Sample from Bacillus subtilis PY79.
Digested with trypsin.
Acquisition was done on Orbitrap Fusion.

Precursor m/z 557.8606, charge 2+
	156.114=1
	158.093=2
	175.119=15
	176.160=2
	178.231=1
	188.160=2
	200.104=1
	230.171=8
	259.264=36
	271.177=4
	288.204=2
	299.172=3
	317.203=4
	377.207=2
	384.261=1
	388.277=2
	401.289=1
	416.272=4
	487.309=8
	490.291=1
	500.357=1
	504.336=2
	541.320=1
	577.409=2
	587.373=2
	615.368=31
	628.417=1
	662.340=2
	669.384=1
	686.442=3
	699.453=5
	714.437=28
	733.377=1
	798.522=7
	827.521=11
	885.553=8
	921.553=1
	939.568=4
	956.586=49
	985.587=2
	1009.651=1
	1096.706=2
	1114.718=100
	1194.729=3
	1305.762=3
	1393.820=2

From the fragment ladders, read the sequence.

The precursor ion at m/z 557.8606 carries charge 2+, so its neutral mass is 1113.707 Da.

Here is the y series, read from the C-terminus and starting from water plus a proton (19.018):
y1 175.119: +156.101 = R
y2 288.204: +113.085 = L/I
y3 401.289: +113.085 = L/I
y4 500.357: +99.068 = V
y5 628.417: +128.060 = Q
y6 699.453: +71.036 = A
y7 798.522: +99.069 = V
MH+ - last y ion: 316.19 = S with the terminal +229.16

b ladder, starting at 1.007 for a proton, read from the N-terminus:
b1 317.203: +316.196 = S with the terminal +229.16
b2 416.272: +99.069 = V
b3 487.309: +71.037 = A
b4 615.368: +128.059 = Q
b5 714.437: +99.069 = V
b6 827.521: +113.084 = L/I
From: last b ion; to: whole peptide (MH+ - H2O); difference: 269.18 = a gap consistent with L/I + R

(tmt)-SVAQVILR is the matched peptide, and its calculated mass is 1113.707 Da. The ladders do not distinguish L from I.

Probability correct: 0.99
Fragment matches: 1114.718 -> precursor, 615.368 -> b(4), 714.437 -> b(5), 175.119 -> y(1), 827.521 -> b(6), 487.309 -> b(3), 230.171 -> tag ion, 798.522 -> y(7), 699.453 -> y(6), 317.203 -> b(1), 416.272 -> b(2), 271.177 -> y(2)-NH3, 686.442 -> a(5), 299.172 -> int. VAQ, 587.373 -> a(4), 158.093 -> y(1)-NH3, 388.277 -> a(2), 288.204 -> y(2), 628.417 -> y(5), 401.289 -> y(3), 384.261 -> y(3)-NH3, 500.357 -> y(4)